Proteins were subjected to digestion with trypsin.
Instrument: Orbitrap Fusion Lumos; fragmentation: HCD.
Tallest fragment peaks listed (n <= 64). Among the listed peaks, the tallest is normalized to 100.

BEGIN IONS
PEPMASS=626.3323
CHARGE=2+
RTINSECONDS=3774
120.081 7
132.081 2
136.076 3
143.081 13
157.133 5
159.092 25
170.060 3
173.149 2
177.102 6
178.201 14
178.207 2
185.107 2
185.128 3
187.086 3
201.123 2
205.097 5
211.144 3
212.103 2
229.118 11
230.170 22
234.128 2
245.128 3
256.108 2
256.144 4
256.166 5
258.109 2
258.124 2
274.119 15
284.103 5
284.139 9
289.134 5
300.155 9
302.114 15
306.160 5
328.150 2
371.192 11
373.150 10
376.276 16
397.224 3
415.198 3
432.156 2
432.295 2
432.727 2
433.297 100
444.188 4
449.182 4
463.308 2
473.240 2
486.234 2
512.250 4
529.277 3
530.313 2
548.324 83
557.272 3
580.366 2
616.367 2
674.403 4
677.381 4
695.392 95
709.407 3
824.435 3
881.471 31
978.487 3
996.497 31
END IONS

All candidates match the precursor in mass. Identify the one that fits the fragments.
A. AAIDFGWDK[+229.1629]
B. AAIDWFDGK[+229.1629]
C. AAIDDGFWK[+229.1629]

Answer: B
b and y ions matched to peaks: 7 for A, 10 for B and 6 for C.

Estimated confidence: 99%
Peak labels: 376.276 is y1 +K[+229.1629]; 433.297 is y2 +G; 548.324 is y3 +D; 695.392 is y4 +F; 881.471 is y5 +W; 996.497 is y6 +D; 143.081 is b2 +AA; 256.166 is b3 +I; 371.192 is b4 +D; 557.272 is b5 +W; 530.313 is y3-H2O; 677.381 is y4-H2O; 432.727 is y5-NH3++; 978.487 is y6-H2O; 529.277 is a5; 157.133 is internal AI-CO; 185.128 is internal AI; 201.123 is internal ID-CO; 229.118 is internal ID; 274.119 is internal DW-CO; 300.155 is internal AID; 302.114 is internal DW; 415.198 is internal IDW; 449.182 is internal DWF; 486.234 is internal AIDW; 120.081 is immonium F; 159.092 is immonium W; 230.170 is tag ion